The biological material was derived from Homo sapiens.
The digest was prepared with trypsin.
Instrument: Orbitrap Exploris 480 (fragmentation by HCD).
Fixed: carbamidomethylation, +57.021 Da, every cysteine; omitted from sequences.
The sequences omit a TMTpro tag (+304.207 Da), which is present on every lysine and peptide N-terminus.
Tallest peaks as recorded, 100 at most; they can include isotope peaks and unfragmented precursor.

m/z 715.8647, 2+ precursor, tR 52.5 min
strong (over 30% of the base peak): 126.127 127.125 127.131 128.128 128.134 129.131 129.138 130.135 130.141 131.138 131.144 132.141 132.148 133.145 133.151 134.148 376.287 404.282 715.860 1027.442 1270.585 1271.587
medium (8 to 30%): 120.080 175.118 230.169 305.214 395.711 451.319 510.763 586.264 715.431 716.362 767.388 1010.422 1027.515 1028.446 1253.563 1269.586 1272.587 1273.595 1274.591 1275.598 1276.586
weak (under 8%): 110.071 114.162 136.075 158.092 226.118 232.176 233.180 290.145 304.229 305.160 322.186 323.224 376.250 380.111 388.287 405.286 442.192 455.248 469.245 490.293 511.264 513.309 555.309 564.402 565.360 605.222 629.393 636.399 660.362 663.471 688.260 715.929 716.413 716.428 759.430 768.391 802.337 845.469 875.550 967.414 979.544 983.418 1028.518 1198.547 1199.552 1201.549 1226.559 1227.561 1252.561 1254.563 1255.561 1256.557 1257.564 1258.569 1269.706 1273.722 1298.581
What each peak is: 133.151 reporter, 131.144 reporter, 134.148 reporter, 1027.442 y8, 404.282 b1, 126.127 reporter, 130.141 reporter, 129.138 reporter, 128.128 reporter, 129.131 reporter, 133.145 reporter, 132.141 reporter, 127.131 reporter, 130.135 reporter, 715.860 precursor^2+, 132.148 reporter, 128.134 reporter, 131.138 reporter, 376.287 a1, 127.125 reporter, 586.264 y4, 305.214 whole tag, 175.118 y1, 1028.446 y8 M+1, 716.362 precursor^2+ M+1, 1010.422 y8-NH3, 120.080 immonium F, 802.337 y6, 442.192 internal-PQTD, 845.469 b5, 322.186 y2, 158.092 y1-NH3, 305.160 y2-NH3, 629.393 b3, 605.222 internal-PQTDM[+31.9898], 405.286 b1 M+1, 380.111 internal-TDM[+31.9898]
Putative peptide: VPQTDM[+31.9898]TFR
Conf.: probable, 90%
Formula: C55[13C]7H100N14[15N]2O20S | Calculated monoisotopic mass: 1429.7196 Da | Error: -3.3 ppm | Matched intensity: 74% | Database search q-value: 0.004 | Source protein: Apolipoprotein B-100 (APOB, P04114) | Position in protein: 1216-1224 | Taxon: Homo sapiens | Residues whose order the peaks leave open: P2-Q3, T4-D5, M6-T7